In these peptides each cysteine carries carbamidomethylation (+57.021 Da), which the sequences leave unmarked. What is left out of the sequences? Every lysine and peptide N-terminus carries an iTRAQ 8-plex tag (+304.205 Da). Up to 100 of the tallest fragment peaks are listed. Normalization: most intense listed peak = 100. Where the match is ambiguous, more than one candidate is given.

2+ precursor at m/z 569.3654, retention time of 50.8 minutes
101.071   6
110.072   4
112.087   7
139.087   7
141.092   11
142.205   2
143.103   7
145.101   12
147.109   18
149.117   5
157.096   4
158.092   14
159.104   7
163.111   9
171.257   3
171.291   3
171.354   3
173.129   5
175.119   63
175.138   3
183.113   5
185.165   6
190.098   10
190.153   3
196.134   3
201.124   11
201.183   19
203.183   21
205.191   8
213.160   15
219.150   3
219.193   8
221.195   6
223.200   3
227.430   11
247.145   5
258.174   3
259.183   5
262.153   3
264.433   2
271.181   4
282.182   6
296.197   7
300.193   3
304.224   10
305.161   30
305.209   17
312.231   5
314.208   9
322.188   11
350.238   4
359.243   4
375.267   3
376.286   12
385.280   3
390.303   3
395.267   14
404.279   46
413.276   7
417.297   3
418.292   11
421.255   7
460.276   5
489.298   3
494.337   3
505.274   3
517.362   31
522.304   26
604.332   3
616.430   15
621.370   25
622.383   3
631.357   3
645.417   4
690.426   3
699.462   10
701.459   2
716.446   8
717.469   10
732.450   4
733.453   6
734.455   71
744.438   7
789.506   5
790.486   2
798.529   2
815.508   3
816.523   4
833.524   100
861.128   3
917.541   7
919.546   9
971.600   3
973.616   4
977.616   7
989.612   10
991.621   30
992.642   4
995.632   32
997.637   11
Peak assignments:
ion	m/z
y(1) +R	175.119
y(2) +F	322.188
y(3) +V	421.255
y(4) +T	522.304
y(5) +V	621.370
y(6) +L	734.455
b(1) +V	404.279
b(2) +L	517.362
b(3) +V	616.430
b(4) +T	717.469
y(1)-NH3	158.092
y(2)-NH3	305.161
y(4)-NH3	505.274
y(6)-H2O	716.446
b(4)-H2O	699.462
b(5)-H2O	798.529
a(1)	376.286
internal VTV-H2O	282.182
internal LVT-H2O	296.197
internal VTV	300.193
internal LVT	314.208
internal LVTV	413.276
imm(R-NH3)	112.087
ID: VLVTVFR - very high
PTMs: only the fixed ones; Chemical formula: C47[13C]7H92N13[15N]O12; Monoisotopic mass: 1136.7224 Da; Error: -5.4 ppm; Intensity explained: 40%; Observed mass: 1136.716 Da

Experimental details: The sample comes from Capra hircus. Protein cleavage by trypsin. Spectrometer: Q Exactive HF.